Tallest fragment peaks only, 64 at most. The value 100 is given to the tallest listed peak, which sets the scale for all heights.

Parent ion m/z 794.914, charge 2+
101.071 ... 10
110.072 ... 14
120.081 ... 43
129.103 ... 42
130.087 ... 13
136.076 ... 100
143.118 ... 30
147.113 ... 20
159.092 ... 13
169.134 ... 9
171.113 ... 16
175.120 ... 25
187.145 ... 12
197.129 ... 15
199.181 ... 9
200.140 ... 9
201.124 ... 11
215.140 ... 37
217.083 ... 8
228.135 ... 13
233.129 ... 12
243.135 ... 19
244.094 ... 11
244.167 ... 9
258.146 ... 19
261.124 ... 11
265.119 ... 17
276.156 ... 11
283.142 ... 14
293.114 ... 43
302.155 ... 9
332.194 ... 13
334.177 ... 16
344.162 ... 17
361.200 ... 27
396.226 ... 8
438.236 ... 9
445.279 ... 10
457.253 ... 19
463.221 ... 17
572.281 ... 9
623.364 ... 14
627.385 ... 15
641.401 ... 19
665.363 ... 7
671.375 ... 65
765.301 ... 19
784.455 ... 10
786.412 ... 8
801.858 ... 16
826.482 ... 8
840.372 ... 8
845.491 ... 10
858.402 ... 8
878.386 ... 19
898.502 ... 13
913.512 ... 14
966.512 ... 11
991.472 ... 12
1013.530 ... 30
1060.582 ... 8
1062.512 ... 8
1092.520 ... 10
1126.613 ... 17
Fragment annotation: y1 +K = 147.113, y2 +E = 276.156, y6 = 671.375, y7 +L = 784.455, y8 +N = 898.502, y9 +D = 1013.530, y10 +I = 1126.613, b2 +AV = 171.113, b3 +Y = 334.177, b4 +E = 463.221, y1-H2O = 129.103, y1-NH3 = 130.087, y2-H2O = 258.146, a2 = 143.118, internal PNA = 283.142, internal LPNA = 396.226, Y immonium = 136.076
Candidate peptides:
* AVYEIDNLPNAIEK 75%
* AVYEIDNLPNALEK 20%
I/L variants: identical fragment masses.

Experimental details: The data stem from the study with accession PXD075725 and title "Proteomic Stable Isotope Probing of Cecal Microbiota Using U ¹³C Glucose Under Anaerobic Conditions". Sample details: organism: mouse cecal microbiota; treatment: 100% U-13C glucose labelling; medium: deoxygenated M9 medium with 0.3 g/L sodium thioglycolate; setting: anaerobic incubation. The proteins underwent trypsin digestion. Data were collected with HCD fragmentation on Orbitrap Fusion Lumos.